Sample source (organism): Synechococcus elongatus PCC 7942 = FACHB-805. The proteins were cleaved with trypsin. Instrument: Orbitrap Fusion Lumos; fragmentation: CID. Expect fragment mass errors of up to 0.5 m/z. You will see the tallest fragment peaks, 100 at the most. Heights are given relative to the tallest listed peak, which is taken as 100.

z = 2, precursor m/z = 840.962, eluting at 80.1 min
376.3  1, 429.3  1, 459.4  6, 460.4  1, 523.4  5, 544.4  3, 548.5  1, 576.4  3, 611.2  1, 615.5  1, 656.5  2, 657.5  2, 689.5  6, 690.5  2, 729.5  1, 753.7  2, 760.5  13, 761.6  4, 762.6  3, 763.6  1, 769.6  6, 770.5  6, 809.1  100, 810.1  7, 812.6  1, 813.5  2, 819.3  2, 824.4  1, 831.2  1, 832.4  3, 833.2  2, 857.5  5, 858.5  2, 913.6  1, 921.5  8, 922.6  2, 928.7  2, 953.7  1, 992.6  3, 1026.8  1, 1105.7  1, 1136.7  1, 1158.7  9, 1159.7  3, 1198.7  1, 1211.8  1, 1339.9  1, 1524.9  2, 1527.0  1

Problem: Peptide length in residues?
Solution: Peptide length = 10 residues.

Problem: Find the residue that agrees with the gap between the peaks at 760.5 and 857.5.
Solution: The gap equals 97.0 and corresponds to proline (P), which has a residue mass of 97.1.

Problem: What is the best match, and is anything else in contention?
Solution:
1) (+229.16)-AQFLAPWDM(+15.99)K(+229.16) (high)

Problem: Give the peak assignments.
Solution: 376.3 is y1; 523.4 is y2; 921.5 is y5; 992.6 is y6; 576.4 is b3; 689.5 is b4; 760.5 is b5; 857.5 is b6; 1158.7 is b8; 544.4 is y7-18^2; 690.5 is b4 13C; 761.6 is b5 13C; 858.5 is b6 13C; 922.6 is y5 13C; 1159.7 is b8 13C

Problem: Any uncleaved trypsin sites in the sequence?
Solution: Zero.

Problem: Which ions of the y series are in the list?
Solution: y1, y2, y5 and y6.